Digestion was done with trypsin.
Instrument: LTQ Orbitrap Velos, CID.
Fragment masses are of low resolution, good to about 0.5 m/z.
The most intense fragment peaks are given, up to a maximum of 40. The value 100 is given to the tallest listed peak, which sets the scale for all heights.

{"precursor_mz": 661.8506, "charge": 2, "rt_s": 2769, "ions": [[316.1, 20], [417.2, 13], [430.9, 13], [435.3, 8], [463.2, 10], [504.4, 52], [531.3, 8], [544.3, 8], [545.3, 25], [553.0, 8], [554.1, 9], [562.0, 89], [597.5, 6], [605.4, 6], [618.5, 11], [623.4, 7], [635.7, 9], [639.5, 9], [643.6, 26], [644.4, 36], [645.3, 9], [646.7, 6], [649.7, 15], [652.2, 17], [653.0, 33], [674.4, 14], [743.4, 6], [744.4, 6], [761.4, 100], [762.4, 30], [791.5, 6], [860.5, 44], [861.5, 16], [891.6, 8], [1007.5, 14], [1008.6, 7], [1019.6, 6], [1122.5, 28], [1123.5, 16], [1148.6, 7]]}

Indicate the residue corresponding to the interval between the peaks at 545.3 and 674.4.
The separation is 129.1, consistent with glutamate (E) at residue mass 129.0.

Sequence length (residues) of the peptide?
The peptide is 11 residues long.

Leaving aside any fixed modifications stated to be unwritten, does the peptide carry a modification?
No, none to report.

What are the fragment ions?
417.2 y3
545.3 y4
674.4 y5
761.4 y6
860.5 y7
430.9 y7^2+
1007.5 y8
504.4 y8^2+
1122.5 y9
562.0 y9^2+
618.5 y10^2+
316.1 b3
463.2 b4
1019.6 b9
1148.6 b10
743.4 y6-18
744.4 y6-17
553.0 y9-18^2+
544.3 b5-18
435.3 a4
653.0 parent-18^2+
762.4 y6 isotope
861.5 y7 isotope
1008.6 y8 isotope
1123.5 y9 isotope

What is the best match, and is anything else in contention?
1) SIDFVSEKLER (very high)

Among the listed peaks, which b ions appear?
b3, b4, b9 and b10.

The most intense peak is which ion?
m/z 761.4 is y6: the last 6 residues (SEKLER), charge 1+.